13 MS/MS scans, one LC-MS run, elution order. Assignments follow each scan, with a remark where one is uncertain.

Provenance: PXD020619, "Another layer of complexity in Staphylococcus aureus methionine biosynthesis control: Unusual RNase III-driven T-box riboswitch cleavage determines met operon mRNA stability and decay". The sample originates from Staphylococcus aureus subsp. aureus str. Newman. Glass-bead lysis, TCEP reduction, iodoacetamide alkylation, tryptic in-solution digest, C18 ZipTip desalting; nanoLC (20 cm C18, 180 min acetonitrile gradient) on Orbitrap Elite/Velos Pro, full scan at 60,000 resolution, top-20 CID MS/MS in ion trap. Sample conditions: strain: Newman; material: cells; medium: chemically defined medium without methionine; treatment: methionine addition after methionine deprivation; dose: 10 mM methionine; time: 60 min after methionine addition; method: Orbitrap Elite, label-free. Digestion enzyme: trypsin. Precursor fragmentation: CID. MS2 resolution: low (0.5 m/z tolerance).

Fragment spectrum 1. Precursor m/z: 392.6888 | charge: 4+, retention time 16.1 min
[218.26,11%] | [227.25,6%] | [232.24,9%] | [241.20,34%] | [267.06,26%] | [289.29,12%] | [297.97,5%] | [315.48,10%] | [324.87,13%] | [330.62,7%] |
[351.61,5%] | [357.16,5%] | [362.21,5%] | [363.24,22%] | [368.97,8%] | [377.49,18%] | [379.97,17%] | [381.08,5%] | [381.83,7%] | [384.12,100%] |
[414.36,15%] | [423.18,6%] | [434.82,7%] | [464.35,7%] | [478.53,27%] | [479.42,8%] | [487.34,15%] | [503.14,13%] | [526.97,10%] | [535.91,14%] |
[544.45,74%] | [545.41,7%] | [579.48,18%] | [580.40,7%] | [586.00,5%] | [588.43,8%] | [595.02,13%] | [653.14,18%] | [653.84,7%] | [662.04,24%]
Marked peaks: 464.35 = y4; 487.34 = y8++; 544.45 = y9++ +N; 586.00 = y10++ +T(-h2o); 241.20 = b4++; 362.21 = b6++ +NQ; 368.97 = b9+++ +EHD; 588.43 = b10++ +A; 662.04 = b11++ +F; 414.36 = y7-H2O++; 267.06 = b2-H2O; 579.48 = y5 or b10-H2O++
Possible sequences:
* M(ox)HIT(-h2o)NQEHDAFVK | 80%

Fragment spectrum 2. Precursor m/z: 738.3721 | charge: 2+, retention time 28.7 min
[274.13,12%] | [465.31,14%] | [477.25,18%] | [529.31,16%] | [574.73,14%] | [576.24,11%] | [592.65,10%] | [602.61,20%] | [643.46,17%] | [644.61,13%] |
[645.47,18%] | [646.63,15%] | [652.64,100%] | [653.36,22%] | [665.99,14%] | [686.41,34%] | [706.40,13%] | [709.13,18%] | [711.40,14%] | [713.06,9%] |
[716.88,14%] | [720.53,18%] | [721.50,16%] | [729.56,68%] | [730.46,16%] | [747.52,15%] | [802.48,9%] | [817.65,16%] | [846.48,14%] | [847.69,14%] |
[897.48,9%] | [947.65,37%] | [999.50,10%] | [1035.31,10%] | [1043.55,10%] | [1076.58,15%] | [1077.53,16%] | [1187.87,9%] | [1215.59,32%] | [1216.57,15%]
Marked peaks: 477.25 = y4; 576.24 = y5 +V; 747.52 = y7 +GN; 846.48 = y8 +V; 947.65 = y9 +T; 1076.58 = y10 +E; 652.64 = y12++ +VK; 529.31 = b5; 999.50 = b10; 1215.59 = b12 +TD; 711.40 = b7-H2O; 729.56 = p-H2O++; 1216.57 = b12 13C
Possible sequences:
* GN(deam)VKETVGNVTDNK | 95%

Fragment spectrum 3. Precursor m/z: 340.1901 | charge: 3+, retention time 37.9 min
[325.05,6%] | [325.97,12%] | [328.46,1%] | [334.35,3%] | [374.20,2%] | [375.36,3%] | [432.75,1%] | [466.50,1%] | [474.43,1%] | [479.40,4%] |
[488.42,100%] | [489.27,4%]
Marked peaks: 375.36 = y6++; 334.35 = p-H2O+++
Possible sequences:
* AT(-h2o)DFIDKVK | 35%
* ATD(-h2o)FIDKVK | 5%

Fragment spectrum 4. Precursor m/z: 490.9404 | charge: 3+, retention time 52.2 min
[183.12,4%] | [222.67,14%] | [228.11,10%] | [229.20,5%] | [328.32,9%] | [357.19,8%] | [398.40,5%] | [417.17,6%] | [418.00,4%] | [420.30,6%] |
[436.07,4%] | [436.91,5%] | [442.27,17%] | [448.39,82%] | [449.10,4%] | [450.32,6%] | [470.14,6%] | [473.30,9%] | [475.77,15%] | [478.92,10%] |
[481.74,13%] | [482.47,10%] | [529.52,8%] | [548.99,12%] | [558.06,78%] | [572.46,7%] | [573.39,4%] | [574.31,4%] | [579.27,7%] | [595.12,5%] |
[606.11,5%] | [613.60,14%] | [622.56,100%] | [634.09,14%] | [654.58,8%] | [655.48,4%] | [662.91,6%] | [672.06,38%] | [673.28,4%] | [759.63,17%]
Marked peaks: 328.32 = y6++; 420.30 = y8++ +IA; 529.52 = y9++ +W(diox); 558.06 = y10++ +G; 622.56 = y11++ +E; 672.06 = y12++ +V; 448.39 = y12+++; 228.11 = b3 +GAV; 357.19 = b4 +E
Possible sequences:
* GAVEGW(diox)IAVVKPGR | 90%

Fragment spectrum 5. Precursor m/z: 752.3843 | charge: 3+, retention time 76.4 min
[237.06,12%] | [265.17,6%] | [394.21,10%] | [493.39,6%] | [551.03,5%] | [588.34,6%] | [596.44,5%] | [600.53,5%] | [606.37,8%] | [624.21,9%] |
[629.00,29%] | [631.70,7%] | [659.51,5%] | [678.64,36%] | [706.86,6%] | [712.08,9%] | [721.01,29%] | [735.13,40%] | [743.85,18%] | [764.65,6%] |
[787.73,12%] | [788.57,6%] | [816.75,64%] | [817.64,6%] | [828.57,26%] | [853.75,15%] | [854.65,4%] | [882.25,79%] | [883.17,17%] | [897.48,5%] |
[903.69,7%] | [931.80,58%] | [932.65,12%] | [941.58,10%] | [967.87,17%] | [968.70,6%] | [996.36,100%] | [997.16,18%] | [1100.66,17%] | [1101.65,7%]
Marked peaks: 1100.66 = y9; 551.03 = y9++; 629.00 = y10++ +R; 678.64 = y11++ +V; 735.13 = y12++ +I; 816.75 = y13++ +Y; 882.25 = y14++ +M; 931.80 = y15++ +V; 996.36 = y16++ +E; 265.17 = b2 +TY; 394.21 = b3 +E; 493.39 = b4 +V; 624.21 = b5 +M; 606.37 = b5-H2O; 237.06 = a2; 1101.65 = y9 13C
Possible sequences:
* TYEVMYIVRPNIEEDAK(cam)K | 30%
* TYEVMYIVRPNIE(cam)EDAKK | 15%
* TYEVMYIVRPNIEE(cam)DAKK | 15%
* TYEVMYIVRPNIEED(cam)AKK | 15%

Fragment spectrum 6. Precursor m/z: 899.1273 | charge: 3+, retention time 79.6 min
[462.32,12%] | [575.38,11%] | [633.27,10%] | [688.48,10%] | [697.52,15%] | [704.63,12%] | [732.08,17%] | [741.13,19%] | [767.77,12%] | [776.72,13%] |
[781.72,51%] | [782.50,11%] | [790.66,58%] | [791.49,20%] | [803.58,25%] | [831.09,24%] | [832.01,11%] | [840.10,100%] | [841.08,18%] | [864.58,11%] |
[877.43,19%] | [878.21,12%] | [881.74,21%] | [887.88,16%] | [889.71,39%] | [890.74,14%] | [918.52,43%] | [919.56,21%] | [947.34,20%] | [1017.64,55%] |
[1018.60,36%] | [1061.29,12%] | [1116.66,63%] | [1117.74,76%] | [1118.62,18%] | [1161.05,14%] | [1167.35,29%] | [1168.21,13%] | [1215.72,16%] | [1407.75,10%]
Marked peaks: 462.32 = y4; 575.38 = y5 +I; 803.58 = y7 +NN; 918.52 = y8 +D; 1017.64 = y9 +V; 1116.66 = y10 +V; 1215.72 = y11 +V; 633.27 = b12++; 697.52 = b13++ +E; 741.13 = b14++ +S; 790.66 = b15++ +V; 840.10 = b16++ +V; 889.71 = b17++ +V; 947.34 = b18++ +D; 1061.29 = b20++ +NN; 1117.74 = b21++ +I; 1167.35 = b22++ +V; 732.08 = b14-H2O++; 781.72 = b15-H2O++; 831.09 = b16-H2O++; 688.48 = b13-H2O++ or y20-H2O+++; 919.56 = y8 13C; 1018.60 = y9 13C
Possible sequences:
* (cam)-KDLSNAGAHVVDESVVVDNNIVTSR | 20%
* KDLSNAGAH(cam)VVDESVVVDNNIVTSR | 5%

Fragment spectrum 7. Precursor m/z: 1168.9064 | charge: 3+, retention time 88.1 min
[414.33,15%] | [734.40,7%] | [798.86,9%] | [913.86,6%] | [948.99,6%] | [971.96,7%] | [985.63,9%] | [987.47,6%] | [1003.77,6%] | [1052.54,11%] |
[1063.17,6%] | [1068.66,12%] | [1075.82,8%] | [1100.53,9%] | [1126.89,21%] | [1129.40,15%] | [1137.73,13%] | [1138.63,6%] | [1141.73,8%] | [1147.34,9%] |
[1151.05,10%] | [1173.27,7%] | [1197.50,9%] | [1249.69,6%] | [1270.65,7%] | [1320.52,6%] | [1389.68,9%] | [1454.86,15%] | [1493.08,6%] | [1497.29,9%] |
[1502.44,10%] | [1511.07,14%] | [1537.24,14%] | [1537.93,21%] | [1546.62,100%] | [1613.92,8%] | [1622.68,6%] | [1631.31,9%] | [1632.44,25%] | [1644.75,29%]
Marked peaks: 414.33 = y4; 1075.82 = y22++; 1197.50 = y24++ +EL; 1613.92 = b14; 971.96 = b17++ +ETV; 1129.40 = b21++; 1511.07 = b28++; 1546.62 = b29++ +A; 1320.52 = y26-H2O++; 1537.24 = b29-H2O++; 1644.75 = b31++ or y17-NH3
Possible sequences:
* (cam)-TIVFNTNHQELDGSETVVSGASC(cam)TTNSLAPVAK | 25%
* TIVFNTNH(cam)QELDGSETVVSGASC(cam)TTNSLAPVAK | 5%

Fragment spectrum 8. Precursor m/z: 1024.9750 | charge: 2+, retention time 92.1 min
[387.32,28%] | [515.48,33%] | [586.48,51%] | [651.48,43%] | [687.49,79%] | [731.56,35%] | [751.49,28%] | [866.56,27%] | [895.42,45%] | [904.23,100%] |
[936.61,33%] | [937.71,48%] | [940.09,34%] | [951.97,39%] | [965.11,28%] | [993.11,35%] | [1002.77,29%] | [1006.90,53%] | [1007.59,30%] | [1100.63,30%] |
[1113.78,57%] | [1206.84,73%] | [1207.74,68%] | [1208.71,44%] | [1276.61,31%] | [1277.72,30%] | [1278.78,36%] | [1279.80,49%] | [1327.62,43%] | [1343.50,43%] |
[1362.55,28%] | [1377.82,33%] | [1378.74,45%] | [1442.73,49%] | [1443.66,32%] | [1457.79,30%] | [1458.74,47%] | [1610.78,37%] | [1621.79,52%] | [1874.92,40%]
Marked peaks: 387.32 = y3 +LVR; 515.48 = y4 +Q; 586.48 = y5 +A; 687.49 = y6 +T; 937.71 = y8 +SY; 1100.63 = y9 +M(diox); 1458.74 = y12 +DNE; 1621.79 = y13 +Y; 940.09 = y15++ +AW; 1362.55 = b11; 1874.92 = b16
Possible sequences:
* VAAWYDNEM(diox)SYTAQLVR | 90%

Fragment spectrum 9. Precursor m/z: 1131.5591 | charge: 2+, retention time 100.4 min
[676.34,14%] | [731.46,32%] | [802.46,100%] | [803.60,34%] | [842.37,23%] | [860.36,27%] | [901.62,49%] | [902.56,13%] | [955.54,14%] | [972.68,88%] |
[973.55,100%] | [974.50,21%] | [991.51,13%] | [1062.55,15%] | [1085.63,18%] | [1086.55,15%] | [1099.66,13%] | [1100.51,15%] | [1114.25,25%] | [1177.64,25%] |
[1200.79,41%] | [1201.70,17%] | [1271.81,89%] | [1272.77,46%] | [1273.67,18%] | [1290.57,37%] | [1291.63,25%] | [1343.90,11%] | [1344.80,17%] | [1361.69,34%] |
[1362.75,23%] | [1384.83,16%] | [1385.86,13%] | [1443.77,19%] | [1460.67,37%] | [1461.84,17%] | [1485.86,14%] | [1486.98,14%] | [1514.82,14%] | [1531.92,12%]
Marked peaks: 731.46 = y7; 802.46 = y8 +A; 901.62 = y9 +V; 972.68 = y10 +A; 1085.63 = y11 +I; 1200.79 = y12 +D; 1271.81 = y13 +A; 1384.83 = y14 +I; 1485.86 = y15 +T; 676.34 = b6; 991.51 = b9 +TTI; 1062.55 = b10 +A; 1177.64 = b11 +D; 1290.57 = b12 +I; 1361.69 = b13 +A; 1460.67 = b14 +V; 1531.92 = b15 +A; 955.54 = y10-NH3; 860.36 = b8-H2O; 973.55 = b9-H2O; 803.60 = y8 13C; 902.56 = y9 13C; 974.50 = b9-H2O 13C; 1086.55 = y11 13C; 1201.70 = y12 13C; 1272.77 = y13 13C; 1291.63 = b12 13C; 1362.75 = b13 13C; 1385.86 = y14 13C; 1461.84 = b14 13C; 1486.98 = y15 13C
Possible sequences:
* (cam)-SGETEDTTIADIAVATNAGQIK | 30%

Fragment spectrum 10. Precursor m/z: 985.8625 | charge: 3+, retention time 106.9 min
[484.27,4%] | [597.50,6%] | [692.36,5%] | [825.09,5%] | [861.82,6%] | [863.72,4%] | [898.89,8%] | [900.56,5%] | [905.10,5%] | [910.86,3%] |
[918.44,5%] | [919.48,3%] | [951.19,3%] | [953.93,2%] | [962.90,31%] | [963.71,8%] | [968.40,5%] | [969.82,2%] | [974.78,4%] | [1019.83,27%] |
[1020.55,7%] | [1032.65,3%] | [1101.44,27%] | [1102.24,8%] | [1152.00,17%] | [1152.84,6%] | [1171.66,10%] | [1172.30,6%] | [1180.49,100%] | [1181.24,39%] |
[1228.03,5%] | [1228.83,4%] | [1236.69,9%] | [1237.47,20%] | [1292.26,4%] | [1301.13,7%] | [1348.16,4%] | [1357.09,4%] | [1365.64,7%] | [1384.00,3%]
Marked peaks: 863.72 = y16++; 962.90 = y18++ +PT; 1019.83 = y19++ +N; 1101.44 = y20++ +Y; 1152.00 = y21++ +T; 1180.49 = y22++ +G; 1236.69 = y23++ +I; 484.27 = b4; 597.50 = b5 +I; 918.44 = b8 +GTY; 1032.65 = b9 +N; 900.56 = b8-H2O; 919.48 = b8 13C
Possible sequences:
* IIEQIGTYNPTSANAPE(cam)IKVDEALALK | 10%
* IIEQIGTYNPTSANAPEIK(cam)VDEALALK | 10%
* IIEQIGTYNPTSANAPEIKVD(cam)EALALK | 5%
* IIEQIGTYNPTSANAPEIKVDE(cam)ALALK | 5%

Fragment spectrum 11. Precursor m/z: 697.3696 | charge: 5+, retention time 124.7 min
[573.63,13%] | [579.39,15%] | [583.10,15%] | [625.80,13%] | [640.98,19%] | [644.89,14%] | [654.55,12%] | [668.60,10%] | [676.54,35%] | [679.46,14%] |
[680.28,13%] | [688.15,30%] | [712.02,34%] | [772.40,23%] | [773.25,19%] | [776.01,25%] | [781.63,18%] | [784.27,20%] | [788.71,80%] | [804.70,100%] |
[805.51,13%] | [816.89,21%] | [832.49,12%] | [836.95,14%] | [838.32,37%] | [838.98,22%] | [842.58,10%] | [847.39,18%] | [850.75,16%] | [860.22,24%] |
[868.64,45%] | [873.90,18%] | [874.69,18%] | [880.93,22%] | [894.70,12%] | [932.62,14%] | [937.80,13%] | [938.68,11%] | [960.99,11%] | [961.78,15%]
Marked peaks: 712.02 = y13++; 804.70 = y15++ +GQ; 868.64 = y16++ +Q; 932.62 = y18++ +GA; 960.99 = y19++ +G; 842.58 = b8; 781.63 = b14++; 838.32 = b16++ +GG; 873.90 = b17++ +A; 676.54 = b12++ or y12++
Possible sequences:
* FALPNAEVMIHQPLGGAQGQATEIEIAANHILK isolated at M+1 | 40%
* FALPNAEVMIHQ(deam)PLGGAQGQATEIEIAANHILK | 20%
* FALPN(deam)AEVMIHQPLGGAQGQATEIEIAANHILK | 10%

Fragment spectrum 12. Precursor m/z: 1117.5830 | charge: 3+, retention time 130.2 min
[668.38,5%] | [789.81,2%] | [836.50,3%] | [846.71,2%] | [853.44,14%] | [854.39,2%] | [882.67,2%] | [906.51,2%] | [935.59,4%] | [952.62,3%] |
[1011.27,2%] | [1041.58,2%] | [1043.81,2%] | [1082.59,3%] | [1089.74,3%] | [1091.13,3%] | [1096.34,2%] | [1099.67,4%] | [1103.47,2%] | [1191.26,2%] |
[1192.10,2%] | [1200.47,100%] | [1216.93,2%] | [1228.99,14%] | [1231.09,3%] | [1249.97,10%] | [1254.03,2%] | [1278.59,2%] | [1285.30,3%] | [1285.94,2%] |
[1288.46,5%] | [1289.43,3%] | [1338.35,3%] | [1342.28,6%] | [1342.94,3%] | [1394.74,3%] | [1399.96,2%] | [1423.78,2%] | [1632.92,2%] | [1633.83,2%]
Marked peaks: 1399.96 = y12; 1103.47 = y20++; 1200.47 = y22++ +PP; 1249.97 = y23++ +V; 1285.30 = y24++ +A; 1342.28 = y25++ +N; 1423.78 = y26++ +Y; 668.38 = b5; 853.44 = b7 +NA; 952.62 = b8 +V; 1191.26 = y22-H2O++; 836.50 = b7-NH3; 935.59 = b8-NH3; 854.39 = b7 13C
Possible sequences:
* (cam)-AFDNYNAVPPATGIVHQVNLEYLASVVHVR | 35%

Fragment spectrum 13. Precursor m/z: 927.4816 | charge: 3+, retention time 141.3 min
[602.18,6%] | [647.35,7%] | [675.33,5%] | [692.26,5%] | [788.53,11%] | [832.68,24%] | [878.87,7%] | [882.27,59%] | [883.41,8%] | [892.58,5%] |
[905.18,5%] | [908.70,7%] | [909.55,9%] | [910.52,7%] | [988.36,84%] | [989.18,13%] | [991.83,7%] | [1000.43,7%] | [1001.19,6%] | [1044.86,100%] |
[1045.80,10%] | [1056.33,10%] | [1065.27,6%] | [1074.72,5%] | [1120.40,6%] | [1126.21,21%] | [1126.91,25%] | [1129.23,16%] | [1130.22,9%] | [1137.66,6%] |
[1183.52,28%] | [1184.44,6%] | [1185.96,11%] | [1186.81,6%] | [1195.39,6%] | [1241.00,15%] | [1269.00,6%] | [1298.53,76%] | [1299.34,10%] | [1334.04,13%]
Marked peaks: 647.35 = y10++; 832.68 = y14++; 882.27 = y15++ +V; 988.36 = y17++ +LV; 1044.86 = y18++ +L; 1126.91 = y19++ +Y; 1183.52 = y20++ +N; 1241.00 = y21++ +D; 1298.53 = y22++ +D; 1334.04 = y23++ +A; 692.26 = b6; 675.33 = b6-NH3; 1000.43 = b9-NH3
Possible sequences:
* LADDNYLLVVNAAN(deam)TEKDFNWILK | 30%
* LADDNYLLVVN(deam)AANTEKDFNWILK | 25%
* LADDNYLLVVNAANTEKDFNWILK isolated at M+1 | 15%
* LADDNYLLVVNAANTEKDFN(deam)WILK | 10%